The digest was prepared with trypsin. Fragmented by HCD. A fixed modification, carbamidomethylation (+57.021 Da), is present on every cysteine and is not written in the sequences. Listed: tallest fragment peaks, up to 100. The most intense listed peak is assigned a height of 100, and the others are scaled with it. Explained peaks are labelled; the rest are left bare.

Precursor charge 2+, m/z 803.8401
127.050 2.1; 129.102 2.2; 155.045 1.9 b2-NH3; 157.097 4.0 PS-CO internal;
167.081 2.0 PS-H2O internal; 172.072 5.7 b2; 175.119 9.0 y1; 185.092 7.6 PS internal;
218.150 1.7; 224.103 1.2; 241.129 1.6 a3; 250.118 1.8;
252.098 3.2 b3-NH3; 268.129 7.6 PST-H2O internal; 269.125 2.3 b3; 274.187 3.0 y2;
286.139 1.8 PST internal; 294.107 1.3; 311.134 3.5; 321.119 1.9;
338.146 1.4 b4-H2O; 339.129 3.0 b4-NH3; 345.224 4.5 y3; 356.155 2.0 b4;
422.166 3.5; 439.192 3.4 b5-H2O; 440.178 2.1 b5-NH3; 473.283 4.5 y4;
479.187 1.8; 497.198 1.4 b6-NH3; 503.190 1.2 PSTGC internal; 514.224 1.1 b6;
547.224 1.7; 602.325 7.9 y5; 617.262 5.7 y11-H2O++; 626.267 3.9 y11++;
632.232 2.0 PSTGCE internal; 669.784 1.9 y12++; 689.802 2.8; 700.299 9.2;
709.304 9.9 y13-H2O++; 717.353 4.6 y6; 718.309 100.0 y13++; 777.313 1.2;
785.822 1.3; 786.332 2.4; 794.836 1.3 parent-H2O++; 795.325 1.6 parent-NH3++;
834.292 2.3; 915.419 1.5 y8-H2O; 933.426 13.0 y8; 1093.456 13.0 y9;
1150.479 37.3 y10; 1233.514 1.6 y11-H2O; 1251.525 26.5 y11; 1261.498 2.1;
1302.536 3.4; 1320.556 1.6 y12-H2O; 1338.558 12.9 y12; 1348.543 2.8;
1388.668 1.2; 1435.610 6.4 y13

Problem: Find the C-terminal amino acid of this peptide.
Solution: Arginine [R].

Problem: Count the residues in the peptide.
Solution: 15 residues long.

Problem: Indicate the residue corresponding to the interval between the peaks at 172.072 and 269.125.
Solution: They sit 97.053 apart, and that matches proline (P) (residue mass 97.053).

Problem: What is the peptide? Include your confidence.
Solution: GNPSTGCESDEQAVR
Match probability: 99%
Other possibilities: n/a

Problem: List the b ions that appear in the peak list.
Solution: b2, b3, b4 and b6.

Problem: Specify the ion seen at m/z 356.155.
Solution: Peak m/z 356.155 -> b4: the first 4 residues (GNPS), charge 1+.

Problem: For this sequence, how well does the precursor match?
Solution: The calculated value is m/z 803.8417, and the resulting error is -2.0 ppm.

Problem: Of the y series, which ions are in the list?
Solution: y1, y2, y3, y4, y5, y6, y8, y9, y10, y11, y12 and y13.